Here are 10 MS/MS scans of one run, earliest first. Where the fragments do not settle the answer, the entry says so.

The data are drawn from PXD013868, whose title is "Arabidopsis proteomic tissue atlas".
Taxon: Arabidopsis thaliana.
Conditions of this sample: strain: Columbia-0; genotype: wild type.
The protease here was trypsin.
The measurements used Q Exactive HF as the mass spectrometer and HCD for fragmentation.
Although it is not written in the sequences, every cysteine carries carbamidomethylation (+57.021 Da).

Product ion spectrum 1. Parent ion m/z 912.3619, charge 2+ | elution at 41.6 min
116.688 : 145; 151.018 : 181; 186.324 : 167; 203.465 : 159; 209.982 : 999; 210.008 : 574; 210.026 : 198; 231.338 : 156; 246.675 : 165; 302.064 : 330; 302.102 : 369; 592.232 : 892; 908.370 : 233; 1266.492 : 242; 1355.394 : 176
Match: AEEDLENDASSAPCCR
Reliability: weak
Interpreted peaks:
y(4)	592.232
y(11)	1266.492
y(8)	908.370

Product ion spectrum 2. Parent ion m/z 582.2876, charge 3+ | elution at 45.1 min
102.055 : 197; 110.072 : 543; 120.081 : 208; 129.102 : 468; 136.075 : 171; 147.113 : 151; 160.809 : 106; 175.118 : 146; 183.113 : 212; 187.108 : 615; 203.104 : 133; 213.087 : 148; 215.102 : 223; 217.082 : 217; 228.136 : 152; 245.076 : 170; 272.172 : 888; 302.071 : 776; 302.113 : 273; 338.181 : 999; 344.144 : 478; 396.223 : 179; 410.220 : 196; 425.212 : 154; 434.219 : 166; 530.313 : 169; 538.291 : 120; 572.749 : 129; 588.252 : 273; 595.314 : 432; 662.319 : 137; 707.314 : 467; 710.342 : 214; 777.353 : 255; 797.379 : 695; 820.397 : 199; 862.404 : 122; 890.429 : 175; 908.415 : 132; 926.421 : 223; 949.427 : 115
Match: HIKPDEVESDGISYR
Reliability: very strong
Calculated mass: 1743.8428 Da
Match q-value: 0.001
Interpreted peaks:
y(2)	338.181
y(7)	797.379
immonium H	110.072
internal DEV	344.144
y(5)	595.314
b(14)-NH3²⁺	777.353
y(8)	926.421
y(6)	710.342
immonium E	102.055
b(7)²⁺	410.220
immonium Y	136.075
y(3)	425.212
y(1)	175.118
y(8)-H2O	908.415
y(4)	538.291

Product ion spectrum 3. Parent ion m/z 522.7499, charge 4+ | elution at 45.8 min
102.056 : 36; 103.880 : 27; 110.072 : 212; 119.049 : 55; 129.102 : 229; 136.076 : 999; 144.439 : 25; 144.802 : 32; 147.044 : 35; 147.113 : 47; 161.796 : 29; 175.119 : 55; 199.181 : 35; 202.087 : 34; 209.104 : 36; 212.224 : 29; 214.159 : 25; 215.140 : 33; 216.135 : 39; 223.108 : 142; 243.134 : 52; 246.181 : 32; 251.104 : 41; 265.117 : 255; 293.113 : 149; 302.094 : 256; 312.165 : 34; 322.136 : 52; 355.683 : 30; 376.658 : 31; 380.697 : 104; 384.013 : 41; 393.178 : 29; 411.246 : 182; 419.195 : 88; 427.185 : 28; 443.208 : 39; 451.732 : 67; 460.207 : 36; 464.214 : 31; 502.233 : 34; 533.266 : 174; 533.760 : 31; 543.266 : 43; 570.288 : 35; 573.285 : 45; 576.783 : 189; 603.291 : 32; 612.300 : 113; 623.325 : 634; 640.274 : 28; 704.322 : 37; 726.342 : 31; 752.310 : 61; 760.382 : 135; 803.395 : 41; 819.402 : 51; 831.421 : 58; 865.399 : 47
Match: YESKEDLASYAAHPDHVR
Reliability: very strong
Calculated mass: 2086.9708 Da
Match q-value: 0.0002
Interpreted peaks:
immonium Y	136.076
y(5)	623.325
a(2)	265.117
immonium H	110.072
y(10)²⁺	576.783
y(3)	411.246
y(9)²⁺	533.266
b(2)	293.113
internal SY-CO	223.108
y(6)	760.382
y(11)²⁺	612.300
y(6)²⁺	380.697
y(8)²⁺	451.732
b(6)	752.310
y(7)	831.421
y(1)	175.119
b(7)	865.399
internal SY	251.104
internal SK	216.135
internal AH	209.104
immonium E	102.056
b(8)-NH3²⁺	460.207
y(15)³⁺	570.288
y(5)²⁺	312.165
y(11)-H2O²⁺	603.291
b(6)²⁺	376.658
internal ASYA	393.178

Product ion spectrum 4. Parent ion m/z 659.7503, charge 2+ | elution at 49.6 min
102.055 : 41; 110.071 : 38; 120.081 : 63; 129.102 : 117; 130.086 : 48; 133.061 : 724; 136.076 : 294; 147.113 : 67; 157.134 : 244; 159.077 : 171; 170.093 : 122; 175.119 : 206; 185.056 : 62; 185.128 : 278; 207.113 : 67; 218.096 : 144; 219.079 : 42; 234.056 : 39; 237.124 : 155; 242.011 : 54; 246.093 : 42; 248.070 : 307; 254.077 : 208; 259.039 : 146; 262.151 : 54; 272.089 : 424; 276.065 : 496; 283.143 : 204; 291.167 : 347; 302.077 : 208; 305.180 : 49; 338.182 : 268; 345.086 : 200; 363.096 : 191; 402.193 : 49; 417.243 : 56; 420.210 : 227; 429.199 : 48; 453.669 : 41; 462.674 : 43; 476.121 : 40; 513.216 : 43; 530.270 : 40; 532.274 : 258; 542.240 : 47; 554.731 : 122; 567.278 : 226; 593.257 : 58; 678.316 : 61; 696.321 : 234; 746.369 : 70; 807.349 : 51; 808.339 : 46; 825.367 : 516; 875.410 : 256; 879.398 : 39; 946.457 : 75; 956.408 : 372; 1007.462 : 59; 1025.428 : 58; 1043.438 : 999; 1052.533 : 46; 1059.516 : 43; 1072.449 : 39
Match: DCSMEEFEGSK
Reliability: very strong
Calculated mass: 1317.4853 Da
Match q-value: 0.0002
Interpreted peaks:
y(9)	1043.438
y(7)	825.367
b(2)	276.065
y(8)	956.408
y(3)	291.167
a(2)	248.070
y(6)	696.321
y(4)	420.210
y(5)	567.278
b(3)-H2O	345.086
b(3)	363.096
y(1)-H2O	129.102
y(1)	147.113
immonium F	120.081
y(6)-H2O	678.316
y(9)-H2O	1025.428
y(7)-H2O	807.349
y(1)-NH3	130.086
y(7)-NH3	808.339
y(9)-H2O²⁺	513.216
internal SM	219.079
immonium E	102.055

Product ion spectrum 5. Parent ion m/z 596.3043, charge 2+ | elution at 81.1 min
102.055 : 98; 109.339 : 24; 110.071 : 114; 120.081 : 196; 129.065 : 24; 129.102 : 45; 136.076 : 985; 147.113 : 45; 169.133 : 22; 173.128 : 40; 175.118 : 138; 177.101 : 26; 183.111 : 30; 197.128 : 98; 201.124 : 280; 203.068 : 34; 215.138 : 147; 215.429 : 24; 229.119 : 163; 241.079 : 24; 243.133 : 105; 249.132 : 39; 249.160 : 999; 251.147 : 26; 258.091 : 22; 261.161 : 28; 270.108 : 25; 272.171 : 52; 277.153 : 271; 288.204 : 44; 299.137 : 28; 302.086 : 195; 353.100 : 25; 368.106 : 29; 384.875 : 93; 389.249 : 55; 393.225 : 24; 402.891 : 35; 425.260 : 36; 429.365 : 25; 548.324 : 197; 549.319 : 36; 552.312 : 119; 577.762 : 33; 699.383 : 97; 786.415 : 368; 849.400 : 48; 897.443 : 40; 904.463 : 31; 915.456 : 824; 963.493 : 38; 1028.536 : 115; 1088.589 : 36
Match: YIESFYTLR
Reliability: moderate
Other possibilities: YLESFYTLR, very weak
Interpreted peaks for the leading candidate:
a(2)	249.160
immonium Y	136.076
y(7)	915.456
y(6)	786.415
b(2)	277.153
immonium F	120.081
internal TL	215.138
y(1)	175.118
y(4)	552.312
y(8)	1028.536
internal IE	243.133
internal TL-H2O	197.128
immonium E	102.055
y(5)	699.383
y(3)	389.249
y(2)	288.204
y(7)-H2O	897.443

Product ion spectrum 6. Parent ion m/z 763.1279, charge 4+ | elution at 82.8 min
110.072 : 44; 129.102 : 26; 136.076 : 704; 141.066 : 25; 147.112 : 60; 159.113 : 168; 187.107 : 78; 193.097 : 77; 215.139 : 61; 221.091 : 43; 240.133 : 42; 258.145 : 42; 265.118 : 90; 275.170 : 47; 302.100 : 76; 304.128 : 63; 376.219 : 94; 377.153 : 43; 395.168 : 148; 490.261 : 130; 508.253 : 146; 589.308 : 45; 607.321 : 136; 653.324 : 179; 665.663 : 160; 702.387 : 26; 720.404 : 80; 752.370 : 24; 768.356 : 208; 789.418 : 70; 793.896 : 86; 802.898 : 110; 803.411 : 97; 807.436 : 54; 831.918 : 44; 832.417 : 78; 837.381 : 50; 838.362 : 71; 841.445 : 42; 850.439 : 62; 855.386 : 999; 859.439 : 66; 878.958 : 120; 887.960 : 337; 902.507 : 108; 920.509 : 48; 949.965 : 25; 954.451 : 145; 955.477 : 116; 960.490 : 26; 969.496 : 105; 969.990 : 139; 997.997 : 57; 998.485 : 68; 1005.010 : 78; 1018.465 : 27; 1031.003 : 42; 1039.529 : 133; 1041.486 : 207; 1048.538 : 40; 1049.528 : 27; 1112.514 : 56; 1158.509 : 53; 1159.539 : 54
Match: EQHLVLSIPEHGYTIGYASVSDYNTQK
Reliability: very strong
Calculated mass: 3048.4829 Da
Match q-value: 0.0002
Interpreted peaks:
y(7)	855.386
immonium Y	136.076
b(16)²⁺	887.960
y(6)	768.356
y(9)	1041.486
y(5)	653.324
internal SV-CO	159.113
b(3)	395.168
b(4)	508.253
y(8)	954.451
b(17)²⁺ M+1	969.990
b(5)	607.321
b(19)-H2O²⁺	1039.529
y(4)	490.261
b(16)-H2O²⁺	878.958
b(14)²⁺	802.898
b(8)-H2O	902.507
b(17)²⁺	969.496
y(3)	376.219
internal YT	265.118
b(14)-H2O²⁺	793.896
b(6)	720.404
internal SV	187.107
b(18)²⁺	1005.010
internal GY-CO	193.097
y(7)-NH3	838.362
b(7)-H2O	789.418
b(15)²⁺	859.439
b(15)-H2O²⁺	850.439
internal TI	215.139
y(1)	147.112
y(10)	1112.514
b(7)	807.436
y(7)-H2O	837.381
b(8)	920.509
y(2)	275.170
b(5)-H2O	589.308
immonium H	110.072
b(3)-H2O	377.153
internal GY	221.091
y(2)-NH3	258.145
b(19)²⁺	1048.538
y(1)-H2O	129.102
b(6)-H2O	702.387
b(17)-H2O²⁺	960.490

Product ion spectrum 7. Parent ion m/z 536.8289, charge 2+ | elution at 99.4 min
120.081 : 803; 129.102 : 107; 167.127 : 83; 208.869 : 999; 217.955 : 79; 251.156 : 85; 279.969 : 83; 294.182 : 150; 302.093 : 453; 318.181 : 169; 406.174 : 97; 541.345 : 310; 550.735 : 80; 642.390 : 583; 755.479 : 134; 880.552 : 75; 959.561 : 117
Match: LGFLTGLVPR
Reliability: strong
Calculated mass: 1071.6441 Da
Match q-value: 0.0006
Interpreted peaks:
immonium F	120.081
y(6)	642.390
y(5)	541.345
b(3)	318.181
y(7)	755.479
y(9)	959.561

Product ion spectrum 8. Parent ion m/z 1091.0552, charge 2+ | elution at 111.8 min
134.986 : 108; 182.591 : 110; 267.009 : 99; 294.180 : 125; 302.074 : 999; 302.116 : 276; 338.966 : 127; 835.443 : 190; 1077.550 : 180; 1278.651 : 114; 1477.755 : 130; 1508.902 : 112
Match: VFESQLAESILEGDGQLAFK
Reliability: weak
Interpreted peaks:
y(8)	835.443
y(10)	1077.550
y(14)	1477.755
y(2)	294.180

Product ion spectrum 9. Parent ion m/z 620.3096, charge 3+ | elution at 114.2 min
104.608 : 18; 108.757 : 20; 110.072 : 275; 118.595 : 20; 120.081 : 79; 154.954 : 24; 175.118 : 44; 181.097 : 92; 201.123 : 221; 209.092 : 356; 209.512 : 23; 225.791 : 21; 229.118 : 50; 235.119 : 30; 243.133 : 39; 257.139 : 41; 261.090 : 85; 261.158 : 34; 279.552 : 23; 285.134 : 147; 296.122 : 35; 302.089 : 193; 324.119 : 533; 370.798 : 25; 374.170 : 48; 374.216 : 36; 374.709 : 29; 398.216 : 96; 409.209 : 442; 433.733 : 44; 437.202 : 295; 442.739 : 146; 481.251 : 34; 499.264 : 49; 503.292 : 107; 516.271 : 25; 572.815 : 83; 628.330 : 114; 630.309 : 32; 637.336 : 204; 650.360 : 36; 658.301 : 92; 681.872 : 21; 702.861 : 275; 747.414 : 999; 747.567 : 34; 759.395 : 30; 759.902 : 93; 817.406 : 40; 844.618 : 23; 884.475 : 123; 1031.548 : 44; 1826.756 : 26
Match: EPDLMELFHPFGAVTR
Reliability: very strong
Calculated mass: 1857.9084 Da
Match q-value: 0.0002
Interpreted peaks:
y(7)	747.414
b(3)-H2O	324.119
b(2)-H2O	209.092
b(4)-H2O	437.202
immonium H	110.072
y(12)²⁺	702.861
internal VT	201.123
y(11)²⁺	637.336
internal FH	285.134
y(8)²⁺	442.739
y(8)	884.475
y(11)-H2O²⁺	628.330
y(5)	503.292
internal LFH	398.216
internal ME	261.090
y(10)²⁺	572.815
immonium F	120.081
internal DL	229.118
y(1)	175.118
y(9)	1031.548
y(8)-H2O²⁺	433.733
internal FH-CO	257.139
internal EL	243.133
y(6)	650.360
y(7)²⁺	374.216
internal LF	261.158
internal HP	235.119
y(13)²⁺	759.395
y(9)²⁺	516.271

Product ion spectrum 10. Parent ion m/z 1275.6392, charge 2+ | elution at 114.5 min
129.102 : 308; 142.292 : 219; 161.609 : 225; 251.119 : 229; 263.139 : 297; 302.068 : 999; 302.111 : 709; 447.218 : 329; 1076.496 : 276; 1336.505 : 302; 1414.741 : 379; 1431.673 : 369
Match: VYLSSDDLLLNLQGMNLDVDAKN
Reliability: weak
Interpreted peaks:
y(13)	1431.673
y(4)	447.218
b(2)	263.139
y(10)	1076.496